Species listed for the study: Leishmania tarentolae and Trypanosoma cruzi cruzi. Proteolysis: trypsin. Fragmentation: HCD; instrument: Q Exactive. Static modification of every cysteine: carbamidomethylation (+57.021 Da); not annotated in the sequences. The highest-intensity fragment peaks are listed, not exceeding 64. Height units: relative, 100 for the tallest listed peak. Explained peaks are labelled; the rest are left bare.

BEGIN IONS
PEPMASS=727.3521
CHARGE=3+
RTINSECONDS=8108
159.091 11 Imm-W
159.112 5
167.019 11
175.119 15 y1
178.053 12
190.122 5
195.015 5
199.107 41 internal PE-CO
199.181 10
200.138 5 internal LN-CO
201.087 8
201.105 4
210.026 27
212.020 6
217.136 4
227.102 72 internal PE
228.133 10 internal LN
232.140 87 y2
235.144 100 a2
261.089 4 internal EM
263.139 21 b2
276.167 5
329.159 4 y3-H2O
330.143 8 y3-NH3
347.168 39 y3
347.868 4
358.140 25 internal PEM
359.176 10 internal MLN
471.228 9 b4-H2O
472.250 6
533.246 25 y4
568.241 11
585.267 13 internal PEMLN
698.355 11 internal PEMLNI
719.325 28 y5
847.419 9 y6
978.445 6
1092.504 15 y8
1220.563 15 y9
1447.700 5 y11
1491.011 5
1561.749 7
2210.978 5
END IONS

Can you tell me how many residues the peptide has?
It contains 17 residues.

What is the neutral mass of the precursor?
First m/z − 1.00728, then × 3: 2179.034 Da.

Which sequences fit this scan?
YVPEMLNIQNMKWWN(+0.98)GR
How sure: near certain

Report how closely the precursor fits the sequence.
m/z (calc) = 727.3520; error = +0.1 ppm.

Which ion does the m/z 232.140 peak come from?
m/z 232.140 is identified as y2, representing the last 2 residues (GR), charge 1+.